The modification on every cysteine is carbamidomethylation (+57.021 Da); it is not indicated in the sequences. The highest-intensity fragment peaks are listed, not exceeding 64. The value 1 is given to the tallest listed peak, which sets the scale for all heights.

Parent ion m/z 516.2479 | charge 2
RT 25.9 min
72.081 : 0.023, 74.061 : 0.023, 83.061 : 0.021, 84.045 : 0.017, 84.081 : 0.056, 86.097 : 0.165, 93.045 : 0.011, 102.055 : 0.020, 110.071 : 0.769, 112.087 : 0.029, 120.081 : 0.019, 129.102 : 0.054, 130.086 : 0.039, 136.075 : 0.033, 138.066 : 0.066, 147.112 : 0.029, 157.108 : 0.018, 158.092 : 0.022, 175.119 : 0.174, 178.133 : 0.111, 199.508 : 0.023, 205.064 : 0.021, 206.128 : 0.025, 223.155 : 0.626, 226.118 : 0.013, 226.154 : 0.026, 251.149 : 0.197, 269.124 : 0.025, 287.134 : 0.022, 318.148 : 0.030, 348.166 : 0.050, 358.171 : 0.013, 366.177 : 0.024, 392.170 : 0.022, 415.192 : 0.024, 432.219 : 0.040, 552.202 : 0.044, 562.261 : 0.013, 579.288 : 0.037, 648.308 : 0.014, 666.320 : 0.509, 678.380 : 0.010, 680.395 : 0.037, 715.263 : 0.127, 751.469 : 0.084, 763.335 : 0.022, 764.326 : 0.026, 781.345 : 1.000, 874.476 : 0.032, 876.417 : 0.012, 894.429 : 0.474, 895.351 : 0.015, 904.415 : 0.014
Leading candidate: HIDSFGAER
Confidence in the match: 99%
Explained intensity: 81%
Backbone bonds with an ion: 6 of 8
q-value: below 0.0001
Protein match: Elongation factor 1-beta, putative (A0A3Q0KDY8)
Location: 59-67
Observed mass: 1030.481 Da
Order not shown by the fragments: G6-E8
Assigned peaks:
- 175.119: y1
- 432.219: y4
- 579.288: y5
- 666.320: y6
- 781.345: y7
- 894.429: y8
- 251.149: b2
- 366.177: b3
- 157.108: y1-H2O
- 158.092: y1-NH3
- 287.134: y2-NH3
- 358.171: y3-NH3
- 415.192: y4-NH3
- 562.261: y5-NH3
- 648.308: y6-H2O
- 763.335: y7-H2O
- 764.326: y7-NH3
- 876.417: y8-H2O
- 348.166: b3-H2O
- 223.155: a2
- 84.045: immonium E-H2O
- 86.097: immonium L/I
- 102.055: immonium E
- 110.071: immonium H
- 112.087: immonium R-NH3
- 120.081: immonium F
Another precursor seems to contribute: M[+15.9949]GIYCGCR, charge 2, m/z 516.71; its peaks: b2 205.064, b3 318.148, y3 392.170, y4 552.202, y5 715.263

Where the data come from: The biological source of the sample is Schistosoma mansoni. The peptides come from proteins digested with trypsin. Which instrument? Q Exactive HF.